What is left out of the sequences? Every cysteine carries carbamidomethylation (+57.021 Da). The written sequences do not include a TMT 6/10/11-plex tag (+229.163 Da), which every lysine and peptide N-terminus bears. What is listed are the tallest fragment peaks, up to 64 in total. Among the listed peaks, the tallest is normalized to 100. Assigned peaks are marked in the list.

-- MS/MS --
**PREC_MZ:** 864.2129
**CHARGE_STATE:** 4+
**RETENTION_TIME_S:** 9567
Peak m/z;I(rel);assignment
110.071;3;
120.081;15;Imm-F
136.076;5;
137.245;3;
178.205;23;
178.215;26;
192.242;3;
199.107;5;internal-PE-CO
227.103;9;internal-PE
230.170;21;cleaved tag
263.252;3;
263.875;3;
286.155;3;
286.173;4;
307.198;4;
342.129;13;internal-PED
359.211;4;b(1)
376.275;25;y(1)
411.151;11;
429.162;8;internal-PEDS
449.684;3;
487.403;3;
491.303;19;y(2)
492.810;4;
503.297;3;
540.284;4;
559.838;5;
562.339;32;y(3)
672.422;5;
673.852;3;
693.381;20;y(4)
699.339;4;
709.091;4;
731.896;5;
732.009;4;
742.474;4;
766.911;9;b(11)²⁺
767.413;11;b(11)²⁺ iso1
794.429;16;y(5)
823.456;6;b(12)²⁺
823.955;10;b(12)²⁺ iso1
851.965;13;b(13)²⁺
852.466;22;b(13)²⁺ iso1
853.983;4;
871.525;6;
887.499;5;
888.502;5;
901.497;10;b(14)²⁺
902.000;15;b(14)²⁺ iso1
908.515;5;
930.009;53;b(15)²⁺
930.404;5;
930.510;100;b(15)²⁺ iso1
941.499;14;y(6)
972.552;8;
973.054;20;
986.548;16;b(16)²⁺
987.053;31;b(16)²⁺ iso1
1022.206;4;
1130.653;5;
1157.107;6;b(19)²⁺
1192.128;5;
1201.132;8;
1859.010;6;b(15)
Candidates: {"ESLLEEFREVALGVGIPEDSIFTMADK": "confident, 99%"}
PTMs: only the fixed ones; Monoisotopic mass: 3452.8155 Da; Matched intensity: 69%; Backbone bonds with an ion: 14 of 26; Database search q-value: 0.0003; Source protein: Protein AMBP (AMBP, E1CJT2); Species: Felis catus; Residues the ladder does not order: S2-A11, P17-D19, S20-I21

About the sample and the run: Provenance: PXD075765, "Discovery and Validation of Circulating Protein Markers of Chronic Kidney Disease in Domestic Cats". Organism: Felis catus. Proteolysis was carried out with trypsin. Instrument: Orbitrap Fusion Lumos.